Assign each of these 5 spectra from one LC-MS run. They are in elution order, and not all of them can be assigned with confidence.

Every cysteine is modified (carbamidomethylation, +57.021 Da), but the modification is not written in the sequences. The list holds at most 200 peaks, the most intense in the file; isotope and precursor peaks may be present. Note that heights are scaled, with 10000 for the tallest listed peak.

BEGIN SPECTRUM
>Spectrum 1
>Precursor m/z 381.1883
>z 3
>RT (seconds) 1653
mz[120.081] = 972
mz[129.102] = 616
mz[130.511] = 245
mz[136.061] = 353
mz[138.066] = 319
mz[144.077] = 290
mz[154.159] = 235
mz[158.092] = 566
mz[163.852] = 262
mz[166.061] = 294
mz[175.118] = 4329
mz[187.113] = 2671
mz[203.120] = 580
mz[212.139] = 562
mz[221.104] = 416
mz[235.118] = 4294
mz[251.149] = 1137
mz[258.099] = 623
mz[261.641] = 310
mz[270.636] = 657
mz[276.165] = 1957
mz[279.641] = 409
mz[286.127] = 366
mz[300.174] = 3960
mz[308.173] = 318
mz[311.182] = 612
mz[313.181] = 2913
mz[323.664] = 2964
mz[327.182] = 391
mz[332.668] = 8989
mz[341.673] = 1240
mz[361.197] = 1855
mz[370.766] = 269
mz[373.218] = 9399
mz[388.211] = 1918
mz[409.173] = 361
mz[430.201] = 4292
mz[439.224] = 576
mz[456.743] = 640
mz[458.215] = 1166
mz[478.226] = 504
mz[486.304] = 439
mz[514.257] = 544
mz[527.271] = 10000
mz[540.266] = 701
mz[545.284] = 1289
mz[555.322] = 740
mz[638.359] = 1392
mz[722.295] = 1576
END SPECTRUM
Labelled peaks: 175.118 is y1, 276.165 is y2, 373.218 is y3, 187.113 is y3++, 486.304 is y4, 251.149 is b2, 388.211 is b3, 158.092 is y1-NH3, 555.322 is y5-H3PO4, 279.641 is b5-H3PO4++
Proposed peptides:
  LHHTS[Phospho]LPTR: more likely than not
  LHHT[Phospho]SLPTR: less likely
The doubt is over which residue is modified.

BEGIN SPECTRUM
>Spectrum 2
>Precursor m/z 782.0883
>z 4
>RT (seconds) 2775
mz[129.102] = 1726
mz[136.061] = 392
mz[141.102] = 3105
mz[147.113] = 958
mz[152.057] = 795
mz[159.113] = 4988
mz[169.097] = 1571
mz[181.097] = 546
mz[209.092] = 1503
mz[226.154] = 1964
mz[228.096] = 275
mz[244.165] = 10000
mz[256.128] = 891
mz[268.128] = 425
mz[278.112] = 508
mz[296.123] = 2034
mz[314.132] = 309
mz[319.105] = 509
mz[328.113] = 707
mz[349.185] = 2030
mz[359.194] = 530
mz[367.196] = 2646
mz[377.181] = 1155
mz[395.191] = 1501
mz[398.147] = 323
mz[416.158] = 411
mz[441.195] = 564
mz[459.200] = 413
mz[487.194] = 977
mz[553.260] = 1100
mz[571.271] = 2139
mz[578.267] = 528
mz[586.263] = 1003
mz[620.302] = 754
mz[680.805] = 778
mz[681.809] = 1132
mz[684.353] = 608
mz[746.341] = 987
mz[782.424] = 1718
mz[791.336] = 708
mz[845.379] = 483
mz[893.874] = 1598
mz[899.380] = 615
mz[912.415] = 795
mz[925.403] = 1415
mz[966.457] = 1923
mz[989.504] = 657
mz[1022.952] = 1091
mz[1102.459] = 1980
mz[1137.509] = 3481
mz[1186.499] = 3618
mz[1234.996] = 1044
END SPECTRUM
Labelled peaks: 147.113 is y1, 244.165 is y2, 359.194 is y3, 571.271 is y5, 684.353 is y6, 989.504 is y9, 314.132 is b3, 129.102 is y1-H2O, 226.154 is y2-H2O, 553.260 is y5-H2O, 209.092 is b2-H2O, 296.123 is b3-H2O, 395.191 is b4-H2O, 256.128 is int PAS, 319.105 is int ASC, 328.113 is int PDD, 416.158 is int PASC, 441.195 is int LPDD, 487.194 is int PASCA, 586.263 is int PASCAV
Proposed peptides:
  EPSVPASCAVSATYERS[Phospho]PS[Phospho]PAHLPDDPK: less likely
  EPSVPAS[Phospho]CAVSATYERSPS[Phospho]PAHLPDDPK: less likely
  EPSVPAS[Phospho]CAVSATYERS[Phospho]PSPAHLPDDPK: less likely
  EPS[Phospho]VPASCAVSATYERSPS[Phospho]PAHLPDDPK: less likely
The doubt is over which residue is modified.

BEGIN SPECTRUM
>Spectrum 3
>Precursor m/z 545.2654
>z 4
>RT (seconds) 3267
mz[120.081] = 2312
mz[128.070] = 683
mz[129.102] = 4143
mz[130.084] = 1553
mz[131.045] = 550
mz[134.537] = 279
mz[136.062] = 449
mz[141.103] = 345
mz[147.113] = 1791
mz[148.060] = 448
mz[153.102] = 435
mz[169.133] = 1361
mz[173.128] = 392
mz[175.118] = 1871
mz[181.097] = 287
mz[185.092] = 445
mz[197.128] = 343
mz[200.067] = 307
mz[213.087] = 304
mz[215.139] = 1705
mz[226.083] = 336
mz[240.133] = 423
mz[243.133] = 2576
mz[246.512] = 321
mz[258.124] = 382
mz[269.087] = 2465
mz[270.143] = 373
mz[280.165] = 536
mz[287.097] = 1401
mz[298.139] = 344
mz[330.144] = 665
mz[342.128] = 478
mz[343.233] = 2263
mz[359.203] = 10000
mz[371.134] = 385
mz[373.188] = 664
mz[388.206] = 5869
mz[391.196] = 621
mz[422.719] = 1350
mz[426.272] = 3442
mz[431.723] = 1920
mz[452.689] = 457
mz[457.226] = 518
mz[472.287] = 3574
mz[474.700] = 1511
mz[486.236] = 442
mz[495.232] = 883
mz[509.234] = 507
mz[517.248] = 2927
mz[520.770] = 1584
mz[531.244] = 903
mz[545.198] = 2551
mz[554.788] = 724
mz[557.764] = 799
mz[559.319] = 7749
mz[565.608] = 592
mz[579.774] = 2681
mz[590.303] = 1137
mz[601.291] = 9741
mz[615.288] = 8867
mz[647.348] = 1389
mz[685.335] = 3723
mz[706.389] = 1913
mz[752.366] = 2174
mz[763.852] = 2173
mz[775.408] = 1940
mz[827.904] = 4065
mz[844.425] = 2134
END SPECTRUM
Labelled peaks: 147.113 is y1, 343.233 is y3, 391.196 is y6++, 373.188 is y10+++, 827.904 is b16++, 129.102 is y1-H2O, 130.084 is y1-NH3, 426.272 is y4-H3PO4, 520.770 is precursor-H3PO4++++
Proposed peptides:
  S[Phospho]ETAPLAPTIPAPAEKT[Phospho]PVK: about even
  SETAPLAPT[Phospho]IPAPAEKT[Phospho]PVK: less likely
  SET[Phospho]APLAPTIPAPAEKT[Phospho]PVK: less likely
The doubt is over which residue is modified.

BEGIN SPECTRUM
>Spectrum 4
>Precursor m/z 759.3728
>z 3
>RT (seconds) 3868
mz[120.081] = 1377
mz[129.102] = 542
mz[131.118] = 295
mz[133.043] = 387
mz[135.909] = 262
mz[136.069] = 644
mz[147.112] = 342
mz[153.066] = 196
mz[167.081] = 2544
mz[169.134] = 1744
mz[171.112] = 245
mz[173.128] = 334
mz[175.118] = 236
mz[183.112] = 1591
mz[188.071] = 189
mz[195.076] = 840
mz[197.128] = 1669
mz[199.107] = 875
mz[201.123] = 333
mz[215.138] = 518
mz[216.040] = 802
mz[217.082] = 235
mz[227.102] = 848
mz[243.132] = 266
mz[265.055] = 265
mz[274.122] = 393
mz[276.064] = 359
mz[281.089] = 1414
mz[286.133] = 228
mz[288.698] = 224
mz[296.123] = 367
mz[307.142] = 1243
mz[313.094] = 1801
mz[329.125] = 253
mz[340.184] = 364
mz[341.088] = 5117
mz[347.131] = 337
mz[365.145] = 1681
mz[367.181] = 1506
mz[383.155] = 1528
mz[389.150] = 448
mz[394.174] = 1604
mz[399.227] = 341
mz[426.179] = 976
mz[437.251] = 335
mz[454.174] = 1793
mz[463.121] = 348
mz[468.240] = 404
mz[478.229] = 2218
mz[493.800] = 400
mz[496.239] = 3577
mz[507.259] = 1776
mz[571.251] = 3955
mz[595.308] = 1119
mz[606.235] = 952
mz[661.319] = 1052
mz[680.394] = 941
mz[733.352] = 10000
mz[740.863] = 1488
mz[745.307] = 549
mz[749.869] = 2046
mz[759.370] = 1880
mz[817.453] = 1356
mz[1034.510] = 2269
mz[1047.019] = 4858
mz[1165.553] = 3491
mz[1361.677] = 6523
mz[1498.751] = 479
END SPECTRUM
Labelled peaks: 147.112 is y1, 307.142 is y2, 394.174 is y3, 507.259 is y4, 733.352 is y6, 367.181 is y6++, 1034.510 is y9, 1165.553 is y10, 1361.677 is y12, 1498.751 is y13, 749.869 is y13++, 281.089 is b2, 129.102 is y1-H2O, 740.863 is y13-H2O++, 183.112 is b2-H3PO4, 468.240 is b5-H3PO4, 680.394 is b7-H3PO4, 817.453 is b8-H3PO4, 759.370 is precursor+++, 169.134 is int PV-CO, 171.112 is int PT-CO, 173.128 is int SL-CO, 197.128 is int PV, 199.107 is int PT, 201.123 is int SL, 215.138 is int TL, 227.102 is int PE, 243.132 is int EL, 265.055 is int S[Phospho]P, 340.184 is int LPE, 437.251 is int SLVH, 133.043 is C(cam) immonium
Proposed peptides:
  LS[Phospho]PTSLVHPVMSTLPELSCK: more likely than not
  LSPTS[Phospho]LVHPVMSTLPELSCK: less likely
The doubt is over which residue is modified.

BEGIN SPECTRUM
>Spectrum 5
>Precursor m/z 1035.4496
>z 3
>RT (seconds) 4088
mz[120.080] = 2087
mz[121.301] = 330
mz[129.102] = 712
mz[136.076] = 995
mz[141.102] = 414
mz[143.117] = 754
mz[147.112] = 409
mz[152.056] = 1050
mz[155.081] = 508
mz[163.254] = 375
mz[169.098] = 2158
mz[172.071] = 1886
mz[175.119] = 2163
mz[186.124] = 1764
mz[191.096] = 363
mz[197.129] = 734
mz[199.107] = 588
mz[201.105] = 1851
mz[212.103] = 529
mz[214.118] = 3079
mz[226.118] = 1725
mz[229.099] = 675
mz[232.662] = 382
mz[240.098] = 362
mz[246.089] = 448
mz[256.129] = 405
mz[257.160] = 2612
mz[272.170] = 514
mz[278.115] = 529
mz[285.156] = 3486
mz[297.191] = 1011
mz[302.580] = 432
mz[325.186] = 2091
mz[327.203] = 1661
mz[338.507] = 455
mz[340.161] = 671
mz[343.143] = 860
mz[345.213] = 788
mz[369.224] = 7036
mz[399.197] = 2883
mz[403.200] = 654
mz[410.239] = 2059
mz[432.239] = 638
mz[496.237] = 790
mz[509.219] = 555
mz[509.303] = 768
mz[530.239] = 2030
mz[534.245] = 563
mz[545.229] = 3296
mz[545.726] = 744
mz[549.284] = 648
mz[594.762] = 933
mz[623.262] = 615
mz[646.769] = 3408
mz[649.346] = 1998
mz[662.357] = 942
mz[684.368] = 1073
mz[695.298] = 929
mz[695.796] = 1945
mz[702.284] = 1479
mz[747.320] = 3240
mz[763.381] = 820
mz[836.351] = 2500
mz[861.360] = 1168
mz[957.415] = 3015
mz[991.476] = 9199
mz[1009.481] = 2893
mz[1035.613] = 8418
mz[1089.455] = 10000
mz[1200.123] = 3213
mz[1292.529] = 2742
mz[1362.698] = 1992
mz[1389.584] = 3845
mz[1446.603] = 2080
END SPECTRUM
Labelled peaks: 175.119 is y1, 272.170 is y2, 369.224 is y3, 747.320 is y6, 861.360 is y7, 1089.455 is y9, 545.229 is y9++, 594.762 is y10++, 1389.584 is y24++, 214.118 is b2, 327.203 is b3, 649.346 is y6-H3PO4, 763.381 is y7-H3PO4, 991.476 is y9-H3PO4, 496.237 is y9-H3PO4++, 410.239 is b4-H2O, 509.303 is b5-H2O, 186.124 is a2, 197.129 is int VP, 201.105 is int PM-CO, 212.103 is int NP, 229.099 is int PM, 246.089 is int MN, 278.115 is int NY, 343.143 is int PMN, 136.076 is Y immonium, 545.726 is y9++ isotope
Proposed peptides:
  NVLTVGS[Phospho]VSSEELDENYVPMNPNS[Phospho]PPR: less likely
  NVLTVGSVSSEELDENY[Phospho]VPMNPNS[Phospho]PPR: less likely
  NVLTVGSVS[Phospho]SEELDENYVPMNPNS[Phospho]PPR: less likely
  NVLT[Phospho]VGSVSSEELDENYVPMNPNS[Phospho]PPR: less likely
The doubt is over which residue is modified.

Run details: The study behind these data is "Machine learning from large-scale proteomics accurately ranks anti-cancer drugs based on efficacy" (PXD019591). Sample source (organism): Homo sapiens. Experimental condition: material: cancer cell line. Protease used: trypsin. MS instrument: Q Exactive Plus.